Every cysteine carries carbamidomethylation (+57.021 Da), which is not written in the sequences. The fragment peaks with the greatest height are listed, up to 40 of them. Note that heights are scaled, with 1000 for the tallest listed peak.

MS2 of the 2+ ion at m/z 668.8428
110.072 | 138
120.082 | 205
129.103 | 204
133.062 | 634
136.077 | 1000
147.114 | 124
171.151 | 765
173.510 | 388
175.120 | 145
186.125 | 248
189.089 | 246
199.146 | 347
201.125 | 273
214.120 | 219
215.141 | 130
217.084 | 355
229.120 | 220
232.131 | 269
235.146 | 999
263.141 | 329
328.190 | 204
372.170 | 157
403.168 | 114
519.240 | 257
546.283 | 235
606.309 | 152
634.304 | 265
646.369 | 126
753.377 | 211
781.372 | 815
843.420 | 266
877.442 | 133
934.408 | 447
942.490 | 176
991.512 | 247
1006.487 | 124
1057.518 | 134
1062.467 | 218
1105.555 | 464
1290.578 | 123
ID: YVYAHFPINVN (0.99)
Calculated mass: 1335.6612 Da
Precursor error: +7.4 ppm
Matched intensity: 54%
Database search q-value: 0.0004
Observed mass: 1335.671 Da
Specificity: one end was not made by the enzyme
Order not shown by the fragments: Y1-V2, Y3-H5, P7-I8
Identified fragments: 110.072: immonium H; 120.082: immonium F; 133.062: y(1); 136.077: immonium Y; 214.120: y(2)-H2O; 232.131: y(2); 235.146: a(2); 263.141: b(2); 372.170: internal-YAH; 519.240: internal-YAHF; 606.309: a(5); 634.304: b(5); 753.377: a(6); 781.372: b(6); 991.512: b(8); 1057.518: y(9)-NH3; 1105.555: b(9)

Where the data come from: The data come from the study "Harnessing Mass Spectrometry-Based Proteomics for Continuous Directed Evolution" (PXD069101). Sample origin: Saccharomyces cerevisiae. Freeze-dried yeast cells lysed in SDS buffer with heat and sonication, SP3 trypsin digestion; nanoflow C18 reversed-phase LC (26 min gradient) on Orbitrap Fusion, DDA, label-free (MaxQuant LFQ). Recorded for this sample: method: nano C18 LC, Orbitrap Fusion DDA, label-free. The protease here was trypsin. Peptide fragmentation: HCD.